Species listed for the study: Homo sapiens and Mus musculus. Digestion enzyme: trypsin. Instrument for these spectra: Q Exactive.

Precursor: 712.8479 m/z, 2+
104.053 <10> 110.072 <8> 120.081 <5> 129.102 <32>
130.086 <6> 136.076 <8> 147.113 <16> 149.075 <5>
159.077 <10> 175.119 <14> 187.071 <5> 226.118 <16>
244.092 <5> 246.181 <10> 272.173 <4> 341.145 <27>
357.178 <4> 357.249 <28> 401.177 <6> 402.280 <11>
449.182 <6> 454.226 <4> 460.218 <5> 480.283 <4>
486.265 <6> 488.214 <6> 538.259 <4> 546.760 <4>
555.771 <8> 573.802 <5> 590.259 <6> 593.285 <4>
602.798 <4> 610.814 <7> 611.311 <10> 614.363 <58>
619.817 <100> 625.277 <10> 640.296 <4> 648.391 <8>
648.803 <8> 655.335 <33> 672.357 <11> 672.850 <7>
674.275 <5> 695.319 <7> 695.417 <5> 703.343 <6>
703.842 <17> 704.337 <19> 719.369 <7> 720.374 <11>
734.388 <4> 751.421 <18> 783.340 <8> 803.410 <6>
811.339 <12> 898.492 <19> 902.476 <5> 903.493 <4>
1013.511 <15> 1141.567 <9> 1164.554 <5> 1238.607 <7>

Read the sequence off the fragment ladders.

A neutral mass of 1423.681 Da follows from the precursor at m/z 712.8479 with charge 2+.

Here is the y series, read from the C-terminus and starting from water plus a proton (19.018):
y1 147.113: +128.095 = K
y2 246.181: +99.068 = V
y3 402.280: +156.099 = R
y5 614.363: +212.083 = a mass that would fit D + P
y6 751.421: +137.058 = H
y7 898.492: +147.071 = F
y8 1013.511: +115.019 = D
y9 1141.567: +128.056 = Q
y10 1238.607: +97.040 = P
Gap from the last y ion to MH+: 186.08 = a mass that would fit W, or A + D, or E + G, or S + V

The b series goes from the N-terminus, and its starting value is a proton (1.007):
b ion 187.071: +186.064 = a mass that would fit W, or A + D, or E + G
b ion 674.275: +487.204 = a gap, not read here
b ion 811.339: +137.064 = H

Sequence with mass gaps: <gap 186.064>PQDFH<gap 212.083>RVK.

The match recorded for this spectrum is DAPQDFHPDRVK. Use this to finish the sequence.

Gap 186.064 -> DA (186.064)
Gap 212.083 -> PD (212.080)
Its calculated mass is 1423.684 Da, and the precursor gives 1423.681.

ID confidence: very strong, 99%
Fragment assignments:
  619.817 y(10)^2
  614.363 y(5)
  655.335 y(11)^2
  129.102 y(1)-H2O
  341.145 int(PQD)
  898.492 y(7)
  704.337 prec-NH3^2
  751.421 y(6)
  703.842 prec-H2O^2
  147.113 y(1)
  226.118 int(PQ)
  1013.511 y(8)
  811.339 b(7)
  402.280 y(3)
  159.077 a(2)
  611.311 y(10)-NH3^2
  246.181 y(2)
  1141.567 y(9)
  783.340 a(7)
  110.072 H immonium
  610.814 y(10)-H2O^2
  1238.607 y(10)
  130.086 y(1)-NH3
  590.259 b(10)^2
  488.214 int(PQDF)
  120.081 F immonium
  244.092 int(QD)
  674.275 b(6)
  187.071 b(2)
  734.388 y(6)-NH3